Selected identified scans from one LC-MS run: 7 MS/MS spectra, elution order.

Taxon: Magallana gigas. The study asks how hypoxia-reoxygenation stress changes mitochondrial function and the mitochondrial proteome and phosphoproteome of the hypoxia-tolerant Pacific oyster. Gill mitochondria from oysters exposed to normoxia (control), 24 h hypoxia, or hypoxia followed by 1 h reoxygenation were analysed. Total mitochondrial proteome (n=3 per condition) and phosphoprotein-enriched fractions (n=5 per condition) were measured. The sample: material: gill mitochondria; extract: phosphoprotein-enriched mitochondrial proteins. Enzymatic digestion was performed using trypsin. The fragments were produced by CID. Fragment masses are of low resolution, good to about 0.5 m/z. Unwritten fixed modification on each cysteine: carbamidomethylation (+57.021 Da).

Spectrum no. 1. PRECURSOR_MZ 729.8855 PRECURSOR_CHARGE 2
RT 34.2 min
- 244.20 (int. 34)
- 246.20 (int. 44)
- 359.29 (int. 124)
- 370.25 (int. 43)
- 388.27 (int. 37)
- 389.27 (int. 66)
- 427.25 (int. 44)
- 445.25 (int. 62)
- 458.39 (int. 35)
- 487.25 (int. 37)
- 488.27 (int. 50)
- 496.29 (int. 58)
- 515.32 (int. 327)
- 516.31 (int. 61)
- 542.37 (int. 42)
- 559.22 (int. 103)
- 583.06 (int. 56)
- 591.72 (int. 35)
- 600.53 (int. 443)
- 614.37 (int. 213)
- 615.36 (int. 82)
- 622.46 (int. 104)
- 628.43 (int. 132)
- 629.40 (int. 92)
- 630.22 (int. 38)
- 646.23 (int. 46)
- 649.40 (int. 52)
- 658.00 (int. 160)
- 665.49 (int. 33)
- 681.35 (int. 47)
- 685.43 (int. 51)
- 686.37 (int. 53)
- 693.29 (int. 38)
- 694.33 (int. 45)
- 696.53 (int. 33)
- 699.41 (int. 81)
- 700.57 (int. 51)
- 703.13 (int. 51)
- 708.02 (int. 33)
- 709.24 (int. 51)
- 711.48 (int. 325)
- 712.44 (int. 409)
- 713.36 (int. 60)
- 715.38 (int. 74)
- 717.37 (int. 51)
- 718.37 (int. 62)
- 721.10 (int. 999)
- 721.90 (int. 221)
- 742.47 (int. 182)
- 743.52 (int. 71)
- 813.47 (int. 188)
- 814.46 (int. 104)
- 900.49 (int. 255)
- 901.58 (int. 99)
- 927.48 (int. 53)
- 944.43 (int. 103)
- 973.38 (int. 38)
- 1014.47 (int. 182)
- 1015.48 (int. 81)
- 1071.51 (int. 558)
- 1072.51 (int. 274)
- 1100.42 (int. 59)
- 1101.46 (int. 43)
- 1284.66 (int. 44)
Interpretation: SGDKGNSANIGVIAR - 99%
Mods: none | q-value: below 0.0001 | Order not shown by the fragments: none
Peak annotations: y2 +AR at 246.20 | y3 +I at 359.29 | y4 +V at 458.39 | y5 +G at 515.32 | y6 +I at 628.43 | y7 +N at 742.47 | y8 +A at 813.47 | y9 +S at 900.49 | y10 +N at 1014.47 | y11 +G at 1071.51 | y12(2+) +K at 600.53 | y13(2+) +D at 658.00 | y14(2+) +G at 686.37 | b4 at 388.27 | b5 +G at 445.25 | b6 +N at 559.22 | b7 +S at 646.23 | b8 +A at 717.37 | b10 +NI at 944.43 | b12 +GV at 1100.42 | b14 +IA at 1284.66 | b4-18 at 370.25 | b5-18 at 427.25 | b8-18 at 699.41 | b10-17 at 927.48 | prec-18(2+) at 721.10 | y5+i at 516.31 | y7+i at 743.52 | y8+i at 814.46 | y9+i at 901.58 | y10+i at 1015.48 | y11+i at 1072.51 | b12+i at 1101.46

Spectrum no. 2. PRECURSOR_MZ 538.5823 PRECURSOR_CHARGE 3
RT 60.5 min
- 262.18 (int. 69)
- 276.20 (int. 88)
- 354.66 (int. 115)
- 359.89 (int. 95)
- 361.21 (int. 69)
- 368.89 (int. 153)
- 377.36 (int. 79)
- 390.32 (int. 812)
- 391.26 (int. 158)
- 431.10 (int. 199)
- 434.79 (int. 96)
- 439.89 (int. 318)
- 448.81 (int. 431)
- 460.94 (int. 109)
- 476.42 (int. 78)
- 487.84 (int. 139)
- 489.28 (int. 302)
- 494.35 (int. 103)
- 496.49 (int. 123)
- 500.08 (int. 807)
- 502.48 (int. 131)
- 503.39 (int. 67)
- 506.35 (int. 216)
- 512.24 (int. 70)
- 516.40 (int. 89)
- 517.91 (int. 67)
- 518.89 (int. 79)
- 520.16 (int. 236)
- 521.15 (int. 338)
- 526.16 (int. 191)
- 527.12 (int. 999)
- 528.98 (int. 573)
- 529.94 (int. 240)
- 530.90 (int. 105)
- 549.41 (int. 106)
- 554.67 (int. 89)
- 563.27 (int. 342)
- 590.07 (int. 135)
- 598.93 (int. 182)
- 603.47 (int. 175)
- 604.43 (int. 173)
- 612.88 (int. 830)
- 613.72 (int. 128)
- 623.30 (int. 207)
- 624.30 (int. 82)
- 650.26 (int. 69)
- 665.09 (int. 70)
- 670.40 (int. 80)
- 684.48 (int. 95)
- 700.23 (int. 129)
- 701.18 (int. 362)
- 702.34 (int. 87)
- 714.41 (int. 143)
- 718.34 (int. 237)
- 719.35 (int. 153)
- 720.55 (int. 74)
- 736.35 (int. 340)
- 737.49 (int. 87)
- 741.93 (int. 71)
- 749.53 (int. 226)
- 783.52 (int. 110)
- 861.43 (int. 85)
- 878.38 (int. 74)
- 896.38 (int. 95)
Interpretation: DAVHEALCDNVNTR - 99%
Mods: only the fixed ones | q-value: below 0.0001 | Order not shown by the fragments: D1-A2, H4-A6, T13-R14
Peak annotations: y2 +TR at 276.20 | y3 +N at 390.32 | y4 +V at 489.28 | y5 +N at 603.47 | y6 +D at 718.34 | y7(2+) +C at 439.89 | y8(2+) +L at 496.49 | y11(2+) +HEA at 665.09 | y12(2+) +V at 714.41 | b6 at 623.30 | b7 +L at 736.35 | b7(2+) at 368.89 | b8 +C at 896.38 | b8(2+) at 448.81 | b9(2+) +D at 506.35 | b10(2+) +N at 563.27 | b11(2+) +V at 612.88 | y6(2+) or b7-18(2+) at 359.89 | y3+i at 391.26 | b6+i at 624.30 | b7+i at 737.49

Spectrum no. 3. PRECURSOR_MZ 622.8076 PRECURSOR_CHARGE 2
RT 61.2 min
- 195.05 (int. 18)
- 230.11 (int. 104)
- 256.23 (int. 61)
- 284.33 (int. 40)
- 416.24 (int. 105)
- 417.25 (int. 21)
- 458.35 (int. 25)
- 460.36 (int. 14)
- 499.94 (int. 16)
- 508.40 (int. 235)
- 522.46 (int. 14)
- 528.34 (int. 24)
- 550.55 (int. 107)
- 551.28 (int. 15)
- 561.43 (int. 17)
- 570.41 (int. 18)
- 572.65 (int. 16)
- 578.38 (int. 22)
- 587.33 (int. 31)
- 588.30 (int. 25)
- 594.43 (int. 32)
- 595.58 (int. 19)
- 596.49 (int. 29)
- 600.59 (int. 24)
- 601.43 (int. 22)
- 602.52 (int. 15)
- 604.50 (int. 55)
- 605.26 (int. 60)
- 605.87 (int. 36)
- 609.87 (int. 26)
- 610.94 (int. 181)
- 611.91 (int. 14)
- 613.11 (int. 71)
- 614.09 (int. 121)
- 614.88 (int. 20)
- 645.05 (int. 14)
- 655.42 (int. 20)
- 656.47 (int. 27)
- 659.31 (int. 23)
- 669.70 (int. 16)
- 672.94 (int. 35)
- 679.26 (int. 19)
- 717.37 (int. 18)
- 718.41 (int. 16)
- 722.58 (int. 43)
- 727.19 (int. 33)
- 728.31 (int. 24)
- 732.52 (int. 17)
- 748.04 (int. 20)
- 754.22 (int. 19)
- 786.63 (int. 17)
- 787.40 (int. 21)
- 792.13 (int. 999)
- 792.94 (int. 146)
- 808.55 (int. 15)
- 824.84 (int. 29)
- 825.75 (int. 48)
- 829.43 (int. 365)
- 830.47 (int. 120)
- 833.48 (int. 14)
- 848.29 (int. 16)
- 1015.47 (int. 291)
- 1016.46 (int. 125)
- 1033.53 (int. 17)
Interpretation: TQWPNCPTLK - 98%
Mods: only the fixed ones | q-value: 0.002 | Order not shown by the fragments: T1-Q2, P4-C6, P7-K10
Peak annotations: y4 at 458.35 | y7 +PNC at 829.43 | y8 +W at 1015.47 | y8(2+) at 508.40 | b2 +TQ at 230.11 | b3 +W at 416.24 | b6 +PNC at 787.40 | prec-18(2+) at 614.09 | b3+i at 417.25 | y7+i at 830.47 | y8+i at 1016.46

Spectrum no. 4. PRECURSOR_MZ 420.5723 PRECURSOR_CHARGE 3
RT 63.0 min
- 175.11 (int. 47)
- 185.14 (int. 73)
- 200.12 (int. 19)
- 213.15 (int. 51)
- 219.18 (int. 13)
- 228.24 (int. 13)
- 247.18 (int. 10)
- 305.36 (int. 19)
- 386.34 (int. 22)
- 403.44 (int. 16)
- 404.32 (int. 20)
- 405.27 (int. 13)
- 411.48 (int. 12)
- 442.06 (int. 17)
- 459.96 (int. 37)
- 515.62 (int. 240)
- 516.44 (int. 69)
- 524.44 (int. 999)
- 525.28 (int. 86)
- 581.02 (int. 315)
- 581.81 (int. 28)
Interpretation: VIELLGKDNMK - 90%
Mods: none | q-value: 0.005 | Order not shown by the fragments: L4-K11
Peak annotations: y8(2+) at 459.96 | y9(2+) +E at 524.44 | y10(2+) +I at 581.02 | b2 +VI at 213.15 | a2 at 185.14 | y9-18(2+) or y9-17(2+) at 515.62

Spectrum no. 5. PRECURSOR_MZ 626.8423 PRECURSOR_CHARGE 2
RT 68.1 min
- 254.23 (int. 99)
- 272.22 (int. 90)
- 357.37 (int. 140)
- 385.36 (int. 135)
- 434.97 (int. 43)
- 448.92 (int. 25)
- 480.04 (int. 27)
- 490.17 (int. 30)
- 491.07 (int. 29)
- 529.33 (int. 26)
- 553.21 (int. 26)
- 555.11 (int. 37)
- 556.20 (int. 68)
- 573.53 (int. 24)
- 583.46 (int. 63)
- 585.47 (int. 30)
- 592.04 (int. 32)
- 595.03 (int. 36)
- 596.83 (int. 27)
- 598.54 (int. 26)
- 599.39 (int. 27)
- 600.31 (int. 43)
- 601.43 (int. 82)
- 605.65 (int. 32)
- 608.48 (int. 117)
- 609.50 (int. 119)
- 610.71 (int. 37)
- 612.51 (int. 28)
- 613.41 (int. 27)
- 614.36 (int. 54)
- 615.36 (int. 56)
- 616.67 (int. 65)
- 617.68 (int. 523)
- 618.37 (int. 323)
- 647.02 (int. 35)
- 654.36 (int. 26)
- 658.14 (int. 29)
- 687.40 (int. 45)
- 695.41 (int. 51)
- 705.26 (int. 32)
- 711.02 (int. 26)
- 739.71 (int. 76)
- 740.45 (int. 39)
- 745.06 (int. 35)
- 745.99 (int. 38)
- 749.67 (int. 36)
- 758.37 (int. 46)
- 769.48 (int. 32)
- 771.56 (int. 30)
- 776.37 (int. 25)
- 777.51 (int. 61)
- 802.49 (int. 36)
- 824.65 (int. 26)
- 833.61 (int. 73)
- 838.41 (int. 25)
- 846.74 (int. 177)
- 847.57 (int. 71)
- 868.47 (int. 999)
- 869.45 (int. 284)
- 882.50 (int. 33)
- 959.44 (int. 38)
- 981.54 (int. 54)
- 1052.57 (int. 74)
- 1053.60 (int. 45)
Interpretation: LSALPSYVTSSK - 90%
Mods: none | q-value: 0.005 | Order not shown by the fragments: L1-S2, P5-K12
Peak annotations: y8 at 868.47 | y9 +L at 981.54 | y10 +A at 1052.57 | b3 +LSA at 272.22 | b4 +L at 385.36 | b3-18 at 254.23 | a4 at 357.37 | prec-18(2+) at 617.68 | y8+i at 869.45 | y10+i at 1053.60

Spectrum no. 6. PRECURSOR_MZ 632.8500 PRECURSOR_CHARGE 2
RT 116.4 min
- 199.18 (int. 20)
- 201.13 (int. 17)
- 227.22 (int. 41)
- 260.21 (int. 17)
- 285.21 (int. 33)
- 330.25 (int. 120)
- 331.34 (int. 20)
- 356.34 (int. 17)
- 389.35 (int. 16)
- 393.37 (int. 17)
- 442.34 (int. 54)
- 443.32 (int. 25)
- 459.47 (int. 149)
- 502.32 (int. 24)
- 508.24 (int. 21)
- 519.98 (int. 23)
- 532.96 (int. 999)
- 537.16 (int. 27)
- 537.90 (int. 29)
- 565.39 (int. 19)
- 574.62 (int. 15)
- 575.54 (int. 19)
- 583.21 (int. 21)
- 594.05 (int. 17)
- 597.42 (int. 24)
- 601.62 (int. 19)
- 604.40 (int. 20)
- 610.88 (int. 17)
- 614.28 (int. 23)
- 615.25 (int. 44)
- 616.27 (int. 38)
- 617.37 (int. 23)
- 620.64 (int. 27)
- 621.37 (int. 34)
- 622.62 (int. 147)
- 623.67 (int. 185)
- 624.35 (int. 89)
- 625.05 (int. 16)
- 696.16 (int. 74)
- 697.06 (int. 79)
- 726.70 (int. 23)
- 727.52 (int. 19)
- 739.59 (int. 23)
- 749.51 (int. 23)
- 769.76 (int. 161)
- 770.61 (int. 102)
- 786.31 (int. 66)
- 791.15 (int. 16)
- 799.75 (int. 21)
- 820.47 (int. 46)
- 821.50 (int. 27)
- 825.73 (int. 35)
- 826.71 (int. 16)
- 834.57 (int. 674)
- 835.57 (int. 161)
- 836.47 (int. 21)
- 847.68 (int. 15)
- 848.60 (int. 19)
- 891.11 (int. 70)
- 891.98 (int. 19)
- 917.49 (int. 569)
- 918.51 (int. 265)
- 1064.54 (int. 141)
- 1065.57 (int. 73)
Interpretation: VTFPAQLDVFK - 99%
Mods: none | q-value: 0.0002 | Order not shown by the fragments: V1-T2, D8-K11
Peak annotations: y4 at 508.24 | y5 +L at 621.37 | y6 +Q at 749.51 | y7 +A at 820.47 | y8 +P at 917.49 | y8(2+) at 459.47 | y9 +F at 1064.54 | y9(2+) at 532.96 | b3-18 at 330.25 | b7-18 at 739.59 | prec-18(2+) at 623.67 | y7+i at 821.50 | y8+i at 918.51 | y9+i at 1065.57

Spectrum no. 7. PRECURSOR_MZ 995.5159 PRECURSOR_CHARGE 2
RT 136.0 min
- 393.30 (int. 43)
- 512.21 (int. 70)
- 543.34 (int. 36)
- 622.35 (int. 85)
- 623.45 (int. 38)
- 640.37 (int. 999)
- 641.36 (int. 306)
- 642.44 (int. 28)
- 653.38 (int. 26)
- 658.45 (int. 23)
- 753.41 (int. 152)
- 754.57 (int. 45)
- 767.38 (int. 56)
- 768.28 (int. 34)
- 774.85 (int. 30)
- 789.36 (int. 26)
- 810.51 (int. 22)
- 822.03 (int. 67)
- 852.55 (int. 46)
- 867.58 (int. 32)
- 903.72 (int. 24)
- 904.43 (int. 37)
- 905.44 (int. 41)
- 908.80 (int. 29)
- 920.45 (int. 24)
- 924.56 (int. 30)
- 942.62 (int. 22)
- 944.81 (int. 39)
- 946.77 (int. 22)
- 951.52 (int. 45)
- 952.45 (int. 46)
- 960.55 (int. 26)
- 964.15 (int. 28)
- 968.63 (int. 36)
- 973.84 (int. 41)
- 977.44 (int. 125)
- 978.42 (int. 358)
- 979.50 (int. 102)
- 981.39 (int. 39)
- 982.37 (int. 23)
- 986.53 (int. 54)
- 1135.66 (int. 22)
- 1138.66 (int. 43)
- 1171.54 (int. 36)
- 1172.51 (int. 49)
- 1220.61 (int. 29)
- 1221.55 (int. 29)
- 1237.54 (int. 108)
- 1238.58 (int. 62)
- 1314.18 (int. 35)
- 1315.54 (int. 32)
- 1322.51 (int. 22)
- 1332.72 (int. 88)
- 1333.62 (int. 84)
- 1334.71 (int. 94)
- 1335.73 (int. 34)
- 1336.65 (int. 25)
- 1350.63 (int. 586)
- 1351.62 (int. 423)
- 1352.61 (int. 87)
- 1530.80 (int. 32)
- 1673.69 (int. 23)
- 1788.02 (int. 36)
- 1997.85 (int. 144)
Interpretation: ALYLGDNDFEVLPPEIGK - 99%
Mods: none | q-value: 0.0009 | Order not shown by the fragments: A1-Y3, L4-E10, P14-E15, I16-K18
Peak annotations: y5 at 543.34 | y6 +P at 640.37 | y7 +L at 753.41 | y8 +V at 852.55 | y15(2+) at 822.03 | b11 at 1237.54 | b12 +L at 1350.63 | b15 +PPE at 1673.69 | b11-17 at 1220.61 | b12-18 at 1332.72 | y6-18 or y11(2+) at 622.35 | prec-18(2+) at 986.53 | y6+i at 641.36 | y7+i at 754.57 | b11+i at 1238.58 | b12+i at 1351.62